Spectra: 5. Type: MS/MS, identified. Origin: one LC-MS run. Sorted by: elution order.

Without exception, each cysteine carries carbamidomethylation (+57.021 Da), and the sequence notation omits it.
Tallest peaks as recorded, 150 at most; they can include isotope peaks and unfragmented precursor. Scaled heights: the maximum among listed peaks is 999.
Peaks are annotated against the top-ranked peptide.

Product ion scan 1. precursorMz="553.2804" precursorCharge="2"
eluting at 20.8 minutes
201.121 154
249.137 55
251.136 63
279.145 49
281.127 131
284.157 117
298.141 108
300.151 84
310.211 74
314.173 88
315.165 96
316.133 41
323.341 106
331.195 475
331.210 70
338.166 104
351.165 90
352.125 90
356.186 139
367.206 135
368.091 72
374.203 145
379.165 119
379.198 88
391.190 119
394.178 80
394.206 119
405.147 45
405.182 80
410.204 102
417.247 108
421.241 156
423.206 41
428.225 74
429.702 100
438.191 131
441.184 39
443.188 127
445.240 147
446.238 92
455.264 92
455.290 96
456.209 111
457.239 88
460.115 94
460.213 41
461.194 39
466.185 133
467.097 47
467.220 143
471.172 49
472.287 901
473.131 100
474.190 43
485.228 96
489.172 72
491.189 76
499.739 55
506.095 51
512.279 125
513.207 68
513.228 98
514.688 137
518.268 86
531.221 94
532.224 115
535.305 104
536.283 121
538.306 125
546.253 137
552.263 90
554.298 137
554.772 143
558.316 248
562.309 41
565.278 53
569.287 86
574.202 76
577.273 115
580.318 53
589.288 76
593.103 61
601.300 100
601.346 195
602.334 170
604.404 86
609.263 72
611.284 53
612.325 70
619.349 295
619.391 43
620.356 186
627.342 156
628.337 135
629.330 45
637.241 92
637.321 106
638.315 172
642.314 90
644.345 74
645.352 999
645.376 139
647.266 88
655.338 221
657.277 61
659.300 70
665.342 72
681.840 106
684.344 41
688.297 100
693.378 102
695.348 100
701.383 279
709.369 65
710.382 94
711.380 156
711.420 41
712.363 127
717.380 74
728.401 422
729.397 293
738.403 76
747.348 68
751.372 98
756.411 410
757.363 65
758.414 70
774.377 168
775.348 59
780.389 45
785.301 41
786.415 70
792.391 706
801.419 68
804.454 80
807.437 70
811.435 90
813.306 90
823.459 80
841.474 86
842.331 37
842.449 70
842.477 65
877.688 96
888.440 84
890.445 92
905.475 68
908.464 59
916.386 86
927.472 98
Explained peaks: 314.173 [b3], 315.165 [int(SIN)], 331.195 [y3], 443.188 [b4-H2O], 445.240 [y4], 558.316 [y5], 627.342 [y6-H2O], 628.337 [y6-NH3], 645.352 [y6], 757.363 [b7-H2O], 774.377 [y7-H2O], 775.348 [b7], 792.391 [y7], 841.474 [y8-CH4SO], 842.477 [y8-CH4SO isotope], 888.440 [y8-NH3], 905.475 [y8]
Likeliest peptide: EAIM[Oxidation]SINSPK
How sure: 99%
Close rivals: none in contention
Molecular formula: C46H80N12O17S
Precursor mass error: -2.0 ppm
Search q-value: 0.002
Observed mass: 1104.546 Da
Order taken from the database: E1-A2, S8-K10

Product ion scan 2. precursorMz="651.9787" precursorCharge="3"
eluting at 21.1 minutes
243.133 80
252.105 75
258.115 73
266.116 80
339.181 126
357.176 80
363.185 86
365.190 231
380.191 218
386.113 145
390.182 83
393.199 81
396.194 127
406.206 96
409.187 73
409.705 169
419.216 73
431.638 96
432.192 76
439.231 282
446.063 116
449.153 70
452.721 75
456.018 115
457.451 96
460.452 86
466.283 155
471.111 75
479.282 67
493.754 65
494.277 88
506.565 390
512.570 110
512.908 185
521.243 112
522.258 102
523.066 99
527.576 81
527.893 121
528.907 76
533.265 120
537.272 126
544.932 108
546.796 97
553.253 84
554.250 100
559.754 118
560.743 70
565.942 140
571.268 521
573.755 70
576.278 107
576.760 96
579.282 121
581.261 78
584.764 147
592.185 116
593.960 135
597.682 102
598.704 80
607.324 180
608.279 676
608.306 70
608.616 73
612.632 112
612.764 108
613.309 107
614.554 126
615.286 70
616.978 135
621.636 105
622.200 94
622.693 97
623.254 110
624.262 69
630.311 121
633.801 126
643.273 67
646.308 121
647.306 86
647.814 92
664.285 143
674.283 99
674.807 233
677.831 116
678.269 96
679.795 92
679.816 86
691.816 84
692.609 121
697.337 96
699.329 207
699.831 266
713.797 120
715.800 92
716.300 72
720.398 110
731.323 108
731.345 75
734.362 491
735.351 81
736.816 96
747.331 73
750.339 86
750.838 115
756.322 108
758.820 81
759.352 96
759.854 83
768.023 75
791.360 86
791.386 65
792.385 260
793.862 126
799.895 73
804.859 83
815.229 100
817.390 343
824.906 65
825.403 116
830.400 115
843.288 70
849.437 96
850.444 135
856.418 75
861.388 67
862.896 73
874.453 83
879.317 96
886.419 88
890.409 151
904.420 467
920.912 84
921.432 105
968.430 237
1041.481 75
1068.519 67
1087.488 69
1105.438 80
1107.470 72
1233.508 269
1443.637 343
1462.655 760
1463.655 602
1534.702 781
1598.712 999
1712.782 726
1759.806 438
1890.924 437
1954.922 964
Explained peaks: 243.133 [b2], 432.192 [y7-H2O(2+)], 439.231 [y3], 493.754 [b8(2+)], 521.243 [y9-CH4SO(2+)], 537.272 [b9(2+)], 553.253 [y9(2+)], 571.268 [y14(3+)], 576.278 [y4], 607.324 [b5], 646.308 [prec-NH3(3+)], 699.329 [y12-CH4SO(2+)], 699.831 [y12-CH4SO(2+) isotope], 720.398 [b6], 731.323 [y12(2+)], 734.362 [y6], 791.360 [y13-NH3(2+)], 817.390 [y7-CH4SO], 849.437 [b7], 856.418 [y14(2+)], 890.409 [b15(2+)], 904.420 [y8-CH4SO], 920.912 [y15(2+)], 968.430 [y8], 1041.481 [y9-CH4SO], 1087.488 [y9-H2O], 1443.637 [y12-H2O], 1598.712 [y13]
Likeliest peptide: IELHNLEHSM[Oxidation]GTHTYR
How sure: 99%
Close rivals: none in contention
Molecular formula: C83H128N26O27S
Precursor mass error: -1.0 ppm
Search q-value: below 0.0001
Observed mass: 1952.914 Da
Order taken from the database: G11-T12, T14-Y15

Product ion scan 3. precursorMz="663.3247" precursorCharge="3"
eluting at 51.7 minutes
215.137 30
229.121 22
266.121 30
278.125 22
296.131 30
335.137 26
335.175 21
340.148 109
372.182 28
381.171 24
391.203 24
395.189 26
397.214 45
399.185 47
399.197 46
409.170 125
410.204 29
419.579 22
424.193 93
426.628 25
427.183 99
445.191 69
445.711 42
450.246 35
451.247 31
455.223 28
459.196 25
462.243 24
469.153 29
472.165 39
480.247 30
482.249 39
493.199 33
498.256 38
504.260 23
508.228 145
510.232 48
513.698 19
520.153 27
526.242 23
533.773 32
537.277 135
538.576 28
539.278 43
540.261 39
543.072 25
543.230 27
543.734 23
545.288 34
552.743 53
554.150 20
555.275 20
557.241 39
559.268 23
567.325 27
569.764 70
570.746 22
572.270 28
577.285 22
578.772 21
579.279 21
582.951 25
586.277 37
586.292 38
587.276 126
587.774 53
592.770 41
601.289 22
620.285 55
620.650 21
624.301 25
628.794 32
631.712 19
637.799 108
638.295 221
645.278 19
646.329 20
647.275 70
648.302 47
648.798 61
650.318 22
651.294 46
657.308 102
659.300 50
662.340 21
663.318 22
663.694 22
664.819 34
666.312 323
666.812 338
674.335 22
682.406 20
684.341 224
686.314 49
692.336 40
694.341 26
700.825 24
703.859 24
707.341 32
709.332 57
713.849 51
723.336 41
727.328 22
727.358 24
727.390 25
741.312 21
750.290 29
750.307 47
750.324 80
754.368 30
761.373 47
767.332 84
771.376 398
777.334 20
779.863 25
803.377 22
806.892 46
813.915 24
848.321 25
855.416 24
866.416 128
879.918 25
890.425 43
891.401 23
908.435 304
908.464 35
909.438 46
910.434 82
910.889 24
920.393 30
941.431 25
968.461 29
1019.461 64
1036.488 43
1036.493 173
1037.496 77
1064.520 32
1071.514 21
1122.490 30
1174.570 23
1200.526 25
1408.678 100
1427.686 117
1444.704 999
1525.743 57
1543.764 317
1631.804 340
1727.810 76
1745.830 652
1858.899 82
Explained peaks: 215.137 [a2], 340.148 [b3-H2O], 424.193 [int(GTHQ)], 427.183 [b4-H2O], 445.191 [b4], 445.711 [y8-H2O(2+)], 450.246 [y4], 459.196 [int(HSFS)], 510.232 [y9-NH3(2+)], 526.242 [b5-H2O], 537.277 [y5], 578.772 [y10-NH3(2+)], 579.279 [y10-NH3(2+) isotope], 587.276 [y10(2+)], 587.774 [y10(2+) isotope], 628.794 [y11-H2O(2+)], 637.799 [y11(2+)], 657.308 [y12-H2O(2+)], 666.312 [y12(2+)], 666.812 [y12(2+) isotope], 684.341 [y6], 713.849 [y13-H2O(2+)], 771.376 [y7], 806.892 [y15-H2O(2+)], 890.425 [y8-H2O], 891.401 [y8-NH3], 908.435 [y8], 909.438 [y8 isotope], 1019.461 [y9-NH3], 1036.493 [y9], 1037.496 [y9 isotope], 1427.686 [y13-NH3], 1444.704 [y13], 1525.743 [y14-H2O], 1543.764 [y14], 1727.810 [y16-H2O], 1745.830 [y16], 1858.899 [y17]
Likeliest peptide: ELDSVLGTHQHSFSGFAR
How sure: 99%
Close rivals: none in contention
Molecular formula: C87H130N26O28
Precursor mass error: -1.3 ppm
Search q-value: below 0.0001
Observed mass: 1986.952 Da
Order taken from the database: D3-S4, G15-R18

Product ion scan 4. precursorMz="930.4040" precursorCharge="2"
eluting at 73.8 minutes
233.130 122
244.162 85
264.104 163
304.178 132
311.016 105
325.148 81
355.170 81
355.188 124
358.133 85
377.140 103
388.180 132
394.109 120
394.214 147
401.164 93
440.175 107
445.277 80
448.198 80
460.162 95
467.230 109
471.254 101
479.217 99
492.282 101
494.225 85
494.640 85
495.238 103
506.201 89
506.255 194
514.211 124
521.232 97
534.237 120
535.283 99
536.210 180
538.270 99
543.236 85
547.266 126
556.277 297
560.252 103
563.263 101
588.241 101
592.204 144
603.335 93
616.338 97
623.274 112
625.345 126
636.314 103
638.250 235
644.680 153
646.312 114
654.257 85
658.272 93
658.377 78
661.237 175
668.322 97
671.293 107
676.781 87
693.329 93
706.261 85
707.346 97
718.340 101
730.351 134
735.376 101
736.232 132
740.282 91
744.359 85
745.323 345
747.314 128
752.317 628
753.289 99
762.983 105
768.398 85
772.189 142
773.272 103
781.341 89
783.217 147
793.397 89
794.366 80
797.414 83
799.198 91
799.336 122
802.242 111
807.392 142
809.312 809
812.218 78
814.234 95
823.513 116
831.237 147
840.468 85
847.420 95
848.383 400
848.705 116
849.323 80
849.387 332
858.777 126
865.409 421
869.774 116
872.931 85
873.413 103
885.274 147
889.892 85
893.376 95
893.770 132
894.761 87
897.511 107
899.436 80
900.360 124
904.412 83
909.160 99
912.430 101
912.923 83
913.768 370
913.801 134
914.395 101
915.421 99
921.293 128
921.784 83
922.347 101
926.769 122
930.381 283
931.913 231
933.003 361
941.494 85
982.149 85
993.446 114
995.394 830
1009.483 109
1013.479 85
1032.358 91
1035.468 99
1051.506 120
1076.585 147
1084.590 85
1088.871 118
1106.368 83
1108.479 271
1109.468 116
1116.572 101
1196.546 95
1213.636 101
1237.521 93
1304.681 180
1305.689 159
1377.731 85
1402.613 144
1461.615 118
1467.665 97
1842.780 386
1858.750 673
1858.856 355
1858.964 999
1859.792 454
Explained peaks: 394.214 [b3], 623.274 [b5], 638.250 [y5], 745.323 [y7-CH4SO], 752.317 [b6], 809.312 [y7], 848.383 [b7-NH3], 849.387 [b7-NH3 isotope], 865.409 [b7], 995.394 [y8], 1051.506 [b8], 1108.479 [y9], 1237.521 [y10], 1859.792 [prec]
Likeliest peptide: FVFDNELWGNSNDM[Oxidation]R
How sure: 90%
Close rivals: none in contention
Molecular formula: C81H114N22O27S
Precursor mass error: -0.5 ppm
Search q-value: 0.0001
Observed mass: 1858.793 Da
Order taken from the database: F1-F3, D4-N5, G9-N10, S11-R15

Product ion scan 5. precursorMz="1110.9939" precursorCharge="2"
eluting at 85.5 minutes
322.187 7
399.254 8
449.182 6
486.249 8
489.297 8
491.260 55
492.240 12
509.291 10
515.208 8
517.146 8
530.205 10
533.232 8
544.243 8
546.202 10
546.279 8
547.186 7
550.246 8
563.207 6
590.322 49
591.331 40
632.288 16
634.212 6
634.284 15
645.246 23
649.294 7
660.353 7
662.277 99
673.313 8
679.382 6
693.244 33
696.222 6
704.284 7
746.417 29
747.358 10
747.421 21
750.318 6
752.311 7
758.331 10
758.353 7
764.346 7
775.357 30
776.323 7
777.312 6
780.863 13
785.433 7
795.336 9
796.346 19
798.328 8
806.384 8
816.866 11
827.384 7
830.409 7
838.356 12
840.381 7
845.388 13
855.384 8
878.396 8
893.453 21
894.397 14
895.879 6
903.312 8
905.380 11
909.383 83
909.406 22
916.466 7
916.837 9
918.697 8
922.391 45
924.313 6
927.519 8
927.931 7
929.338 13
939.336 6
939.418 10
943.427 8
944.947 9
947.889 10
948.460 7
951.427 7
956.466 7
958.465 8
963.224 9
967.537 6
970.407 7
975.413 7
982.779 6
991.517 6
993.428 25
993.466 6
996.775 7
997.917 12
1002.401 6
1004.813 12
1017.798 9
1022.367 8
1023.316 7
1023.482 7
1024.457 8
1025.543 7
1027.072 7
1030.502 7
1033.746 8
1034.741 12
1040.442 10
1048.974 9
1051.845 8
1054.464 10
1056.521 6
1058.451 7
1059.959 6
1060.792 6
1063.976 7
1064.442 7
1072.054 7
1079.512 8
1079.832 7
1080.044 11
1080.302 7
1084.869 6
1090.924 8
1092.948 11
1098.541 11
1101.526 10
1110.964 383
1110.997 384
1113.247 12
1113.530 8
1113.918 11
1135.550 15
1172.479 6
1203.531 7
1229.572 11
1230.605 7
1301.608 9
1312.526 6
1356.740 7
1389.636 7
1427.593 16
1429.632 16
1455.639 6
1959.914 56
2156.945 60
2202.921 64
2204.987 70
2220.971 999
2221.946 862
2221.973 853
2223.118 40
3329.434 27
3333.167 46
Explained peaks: 491.260 [y4], 563.207 [b5], 590.322 [y5], 634.284 [a6], 645.246 [b6-NH3], 662.277 [b6], 746.417 [y7], 747.358 [a7], 747.421 [y7 isotope], 758.331 [b7-NH3], 775.357 [b7], 878.396 [y16-NH3(2+)], 893.453 [y8], 894.397 [a8], 922.391 [b8], 975.413 [b9-H2O], 993.428 [b9], 1056.521 [y9], 1110.997 [prec(2+)], 2220.971 [prec], 2221.973 [prec isotope]
Likeliest peptide: DFADNVLM[Oxidation]AGDYM[Oxidation]GVVTGWK
How sure: 90%
Close rivals: none in contention
Molecular formula: C98H145N23O32S2
Precursor mass error: -6.1 ppm
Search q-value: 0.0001
Observed mass: 2219.973 Da
Order taken from the database: D1-N5, G10-D11, G14-V15, T17-K20

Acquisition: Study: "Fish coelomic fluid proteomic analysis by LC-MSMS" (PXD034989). Protein cleavage by trypsin. Recorded on timsTOF Pro.